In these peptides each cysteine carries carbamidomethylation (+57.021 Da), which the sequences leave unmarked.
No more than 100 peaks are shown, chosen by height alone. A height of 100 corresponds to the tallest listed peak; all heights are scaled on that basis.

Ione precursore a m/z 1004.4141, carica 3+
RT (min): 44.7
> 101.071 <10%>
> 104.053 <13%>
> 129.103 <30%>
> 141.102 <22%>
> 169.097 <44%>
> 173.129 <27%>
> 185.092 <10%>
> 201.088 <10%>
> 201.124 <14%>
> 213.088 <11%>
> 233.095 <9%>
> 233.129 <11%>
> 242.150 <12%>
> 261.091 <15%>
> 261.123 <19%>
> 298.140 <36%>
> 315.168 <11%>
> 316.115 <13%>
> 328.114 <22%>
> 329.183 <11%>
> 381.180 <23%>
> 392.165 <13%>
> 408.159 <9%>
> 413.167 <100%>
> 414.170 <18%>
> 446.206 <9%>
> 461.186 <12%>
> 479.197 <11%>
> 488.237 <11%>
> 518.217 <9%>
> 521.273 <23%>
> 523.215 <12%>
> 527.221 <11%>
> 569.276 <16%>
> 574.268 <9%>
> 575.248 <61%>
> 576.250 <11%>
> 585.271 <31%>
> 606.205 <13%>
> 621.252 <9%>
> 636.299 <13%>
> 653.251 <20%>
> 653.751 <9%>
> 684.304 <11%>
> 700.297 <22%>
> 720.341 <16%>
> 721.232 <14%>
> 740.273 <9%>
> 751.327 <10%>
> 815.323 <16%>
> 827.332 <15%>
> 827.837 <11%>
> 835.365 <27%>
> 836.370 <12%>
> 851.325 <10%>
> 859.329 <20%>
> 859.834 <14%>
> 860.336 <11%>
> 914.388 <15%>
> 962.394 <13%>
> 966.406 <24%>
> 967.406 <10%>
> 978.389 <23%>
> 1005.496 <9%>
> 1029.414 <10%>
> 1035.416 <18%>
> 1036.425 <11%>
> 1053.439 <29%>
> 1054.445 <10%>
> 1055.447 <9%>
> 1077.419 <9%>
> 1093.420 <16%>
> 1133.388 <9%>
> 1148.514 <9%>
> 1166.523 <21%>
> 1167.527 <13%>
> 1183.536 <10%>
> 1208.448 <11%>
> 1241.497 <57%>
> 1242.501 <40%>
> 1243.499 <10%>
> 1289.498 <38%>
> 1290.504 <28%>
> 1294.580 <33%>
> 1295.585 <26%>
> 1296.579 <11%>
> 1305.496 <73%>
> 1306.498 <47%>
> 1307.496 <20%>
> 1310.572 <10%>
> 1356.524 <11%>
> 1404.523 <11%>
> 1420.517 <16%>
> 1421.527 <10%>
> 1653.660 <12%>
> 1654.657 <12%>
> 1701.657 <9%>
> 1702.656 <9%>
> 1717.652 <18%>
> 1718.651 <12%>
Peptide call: MEKGEPYMSIQPAEDPDDYDDGFSM(+15.99)K, 99%
Calculated mass: 3010.2195 Da
Intensity explained: 74%
From protein: SWI/SNF-related matrix-associated actin-dependent regulator of chromatin subfamily E member 1 (SMARCE1, Q969G3)
Location: 164-189
Neutral mass: 3010.220 Da
Annotated peaks: 101.071: Imm-Q, 104.053: Imm-M, 129.103: y1-18, 233.095: a2, 261.091: b2, 298.140: internal PAE, 315.168: internal EKG, 316.115: internal AED, 328.114: internal DPD, 329.183: internal SIQ, 381.180: y3, 392.165: internal PYM, 413.167: internal PAED, 414.170: internal PAED isotope, 446.206: b4, 479.197: internal PYMS, 518.217: b9-18^2+, 521.273: y5-64, 527.221: b9^2+, 575.248: b5, 576.250: b5 isotope, 585.271: y5, 606.205: internal PDDYD, 621.252: y11-64^2+, 636.299: y6-64, 653.251: y11^2+, 653.751: y11^2+ isotope, 700.297: y6, 720.341: internal PYMSIQ, 721.232: internal PDDYDD, 751.327: y7-64, 815.323: y7, 827.332: y15-64^2+, 827.837: y15-64^2+ isotope, 835.365: b7, 836.370: b7 isotope, 859.329: y15^2+, 859.834: y15^2+ isotope, 860.336: y15^2+ 2nd isotope, 914.388: y8-64, 966.406: b8, 967.406: b8 isotope, 978.389: y8, 1029.414: y9-64, 1053.439: b9, 1054.445: b9 isotope, 1055.447: b9 2nd isotope, 1093.420: y9, 1148.514: b10-18, 1166.523: b10, 1167.527: b10 isotope, 1208.448: y10, 1241.497: y11-64, 1242.501: y11-64 isotope, 1243.499: y11-64 2nd isotope, 1294.580: b11, 1295.585: b11 isotope, 1296.579: b11 2nd isotope, 1305.496: y11, 1306.498: y11 isotope, 1307.496: y11 2nd isotope, 1356.524: y12-64, 1420.517: y12, 1421.527: y12 isotope, 1653.660: y15-64, 1654.657: y15-64 isotope, 1717.652: y15, 1718.651: y15 isotope

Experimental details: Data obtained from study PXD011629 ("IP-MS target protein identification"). The sample: material: SDS-PAGE gel band of immunoprecipitate; treatment: immunoprecipitation with monoclonal antibody; extract: antibody pull-down, in-gel digest. Protease: trypsin. Fragmentation type: HCD.